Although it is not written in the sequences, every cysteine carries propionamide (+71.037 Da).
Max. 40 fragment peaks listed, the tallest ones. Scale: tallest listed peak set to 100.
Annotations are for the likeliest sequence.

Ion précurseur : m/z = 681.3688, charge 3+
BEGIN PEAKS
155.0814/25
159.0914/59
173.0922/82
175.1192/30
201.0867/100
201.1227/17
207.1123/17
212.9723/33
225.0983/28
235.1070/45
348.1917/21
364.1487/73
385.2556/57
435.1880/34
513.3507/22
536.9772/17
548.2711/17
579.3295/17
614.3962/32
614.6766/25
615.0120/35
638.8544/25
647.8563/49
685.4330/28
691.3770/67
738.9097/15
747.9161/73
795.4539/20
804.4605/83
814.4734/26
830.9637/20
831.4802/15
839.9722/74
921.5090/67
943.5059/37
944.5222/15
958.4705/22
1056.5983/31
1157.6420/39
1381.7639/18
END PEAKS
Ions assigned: y1 +R 175.1192, y3 +PL 385.2556, y4 +K 513.3507, y5 +T 614.3962, y6 +A 685.4330, y7 +E 814.4734, y8 +E 943.5059, y9 +L 1056.5983, y10 +T 1157.6420, y10²⁺ 579.3295, y11²⁺ +H 647.8563, y12 +S 1381.7639, y12²⁺ 691.3770, y13²⁺ +L 747.9161, y14²⁺ +L 804.4605, y15²⁺ +A 839.9722, y16²⁺ +Y 921.5090, y16³⁺ 614.6766, b2 +AE 201.0867, b3 +Y 364.1487, b4 +A 435.1880, b5 +L 548.2711, y11-H2O²⁺ 638.8544, y13-H2O²⁺ 738.9097, y14-H2O²⁺ 795.4539, y15-H2O²⁺ 830.9637, a2 173.0922, int. LS 201.1227, int. YA-CO 207.1123, int. SH 225.0983, int. YA 235.1070, int. YAL 348.1917, y16³⁺ iso1 615.0120
Proposed peptide: AEYALLSHTLEEATKPLR
Estimated probability: 0.99
PTMs: none
Elemental formula: C91H148N24O29
Monoisotopic mass: 2041.0844 Da
Matched intensity: 88%
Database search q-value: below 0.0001
Species: Bos taurus
Residues the ladder does not order: A1-E2, P16-L17

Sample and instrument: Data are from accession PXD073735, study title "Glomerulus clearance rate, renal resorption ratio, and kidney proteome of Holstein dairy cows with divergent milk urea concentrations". Species: Bos taurus. Experimental condition: strain: German Holstein; material: kidney cortex and medulla; medium: total mixed ration, 15% crude protein. For digestion, trypsin was used. These spectra were measured on Q Exactive HF.